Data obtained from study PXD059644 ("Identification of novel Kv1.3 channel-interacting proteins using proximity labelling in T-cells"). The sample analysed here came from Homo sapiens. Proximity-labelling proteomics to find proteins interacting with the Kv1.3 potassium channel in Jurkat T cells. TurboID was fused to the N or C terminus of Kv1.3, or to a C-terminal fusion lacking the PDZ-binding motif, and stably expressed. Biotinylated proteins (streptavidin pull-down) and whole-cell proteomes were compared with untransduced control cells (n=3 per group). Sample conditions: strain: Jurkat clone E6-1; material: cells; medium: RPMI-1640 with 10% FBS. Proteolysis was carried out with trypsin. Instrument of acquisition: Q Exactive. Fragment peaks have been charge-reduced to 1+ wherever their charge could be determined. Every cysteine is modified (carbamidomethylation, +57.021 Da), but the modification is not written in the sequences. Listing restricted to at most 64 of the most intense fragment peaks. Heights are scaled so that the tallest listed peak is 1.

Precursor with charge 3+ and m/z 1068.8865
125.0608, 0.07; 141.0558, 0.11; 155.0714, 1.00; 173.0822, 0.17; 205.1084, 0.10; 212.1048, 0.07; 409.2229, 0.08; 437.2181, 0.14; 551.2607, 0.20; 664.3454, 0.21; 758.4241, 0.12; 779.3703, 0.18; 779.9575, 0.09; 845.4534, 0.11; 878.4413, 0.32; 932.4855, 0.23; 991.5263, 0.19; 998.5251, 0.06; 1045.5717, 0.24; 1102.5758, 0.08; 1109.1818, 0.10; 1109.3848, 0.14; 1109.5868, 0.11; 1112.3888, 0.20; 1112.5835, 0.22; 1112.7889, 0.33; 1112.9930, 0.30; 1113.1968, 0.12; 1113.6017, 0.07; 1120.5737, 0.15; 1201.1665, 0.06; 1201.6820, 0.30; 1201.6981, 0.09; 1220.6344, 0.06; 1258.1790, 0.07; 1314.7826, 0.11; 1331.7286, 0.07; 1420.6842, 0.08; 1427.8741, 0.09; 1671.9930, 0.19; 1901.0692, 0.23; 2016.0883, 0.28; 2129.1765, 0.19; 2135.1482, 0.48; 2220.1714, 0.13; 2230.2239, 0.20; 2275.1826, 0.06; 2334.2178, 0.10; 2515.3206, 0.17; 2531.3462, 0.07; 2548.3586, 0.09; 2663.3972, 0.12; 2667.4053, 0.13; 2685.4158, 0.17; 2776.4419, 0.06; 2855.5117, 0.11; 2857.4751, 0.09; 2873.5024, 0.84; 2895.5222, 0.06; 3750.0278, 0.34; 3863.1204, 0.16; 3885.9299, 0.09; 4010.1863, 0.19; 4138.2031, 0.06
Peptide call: LGEHNIDVLEGNEQFINAAKIITHPNFNG
Match probability: 90%
Alternative assignments: none close
Calculated mass: 3203.6000 Da | Error: +11.8 ppm | Share of listed intensity explained: 14% | Cleavages seen: 8 of 28 | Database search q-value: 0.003 | Observed mass: 3203.638 Da | Peptide ends: one end was not made by the enzyme | Residues the ladder does not order: L1-H4, G11-E13, Q14-G29
Interpreted peaks:
125.0608, 0.07 unknown; 141.0558, 0.11 unknown; 155.0714, 1.00 unknown; 173.0822, 0.17 unknown; 205.1084, 0.10 unknown; 212.1048, 0.07 unknown; 409.2229, 0.08 a4; 437.2181, 0.14 b4; 551.2607, 0.20 b5; 664.3454, 0.21 b6; 758.4241, 0.12 unknown; 779.3703, 0.18 b7; 779.9575, 0.09 unknown; 845.4534, 0.11 unknown; 878.4413, 0.32 b8; 932.4855, 0.23 unknown; 991.5263, 0.19 b9; 998.5251, 0.06 unknown; 1045.5717, 0.24 unknown; 1102.5758, 0.08 unknown; 1109.1818, 0.10 unknown; 1109.3848, 0.14 unknown; 1109.5868, 0.11 unknown; 1112.3888, 0.20 unknown; 1112.5835, 0.22 unknown; 1112.7889, 0.33 unknown; 1112.9930, 0.30 unknown; 1113.1968, 0.12 unknown; 1113.6017, 0.07 unknown; 1120.5737, 0.15 b10; 1201.1665, 0.06 unknown; 1201.6820, 0.30 unknown; 1201.6981, 0.09 unknown; 1220.6344, 0.06 unknown; 1258.1790, 0.07 unknown; 1314.7826, 0.11 unknown; 1331.7286, 0.07 unknown; 1420.6842, 0.08 b13; 1427.8741, 0.09 unknown; 1671.9930, 0.19 unknown; 1901.0692, 0.23 unknown; 2016.0883, 0.28 unknown; 2129.1765, 0.19 unknown; 2135.1482, 0.48 unknown; 2220.1714, 0.13 unknown; 2230.2239, 0.20 unknown; 2275.1826, 0.06 unknown; 2334.2178, 0.10 unknown; 2515.3206, 0.17 unknown; 2531.3462, 0.07 unknown; 2548.3586, 0.09 unknown; 2663.3972, 0.12 unknown; 2667.4053, 0.13 unknown; 2685.4158, 0.17 unknown; 2776.4419, 0.06 unknown; 2855.5117, 0.11 unknown; 2857.4751, 0.09 unknown; 2873.5024, 0.84 unknown; 2895.5222, 0.06 unknown; 3750.0278, 0.34 unknown; 3863.1204, 0.16 unknown; 3885.9299, 0.09 unknown; 4010.1863, 0.19 unknown; 4138.2031, 0.06 unknown